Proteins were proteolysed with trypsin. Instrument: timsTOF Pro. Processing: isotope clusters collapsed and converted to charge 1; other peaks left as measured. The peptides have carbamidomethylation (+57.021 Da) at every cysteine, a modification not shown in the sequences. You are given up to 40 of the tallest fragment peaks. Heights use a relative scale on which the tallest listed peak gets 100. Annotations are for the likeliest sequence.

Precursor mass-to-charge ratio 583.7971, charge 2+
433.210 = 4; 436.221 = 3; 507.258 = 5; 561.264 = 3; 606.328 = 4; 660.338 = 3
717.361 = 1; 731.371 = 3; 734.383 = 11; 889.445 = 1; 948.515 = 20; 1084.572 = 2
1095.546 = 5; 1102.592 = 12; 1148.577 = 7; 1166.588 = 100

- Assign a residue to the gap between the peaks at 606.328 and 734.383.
  Taking the difference yields 128.055, in agreement with glutamine (Q), residue mass 128.059.

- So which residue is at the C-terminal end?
  Lysine, symbol K.

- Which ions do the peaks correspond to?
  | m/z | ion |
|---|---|
| 436.22 | y4+ |
| 507.26 | y5+ |
| 606.33 | y6+ |
| 734.38 | y7+ |
| 948.52 | y8+ |
| 1095.55 | y9+ |
| 433.21 | b3+ |
| 561.26 | b4+ |
| 660.34 | b5+ |
| 731.37 | b6+ |
| 889.45 | b8+ |
| 717.36 | y7-NH3+ |
| 1166.59 | parent+ |

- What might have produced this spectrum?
  1. AM[Oxidation]K[hydroxyisobutyryl]QVAGTMK (prob. 90%)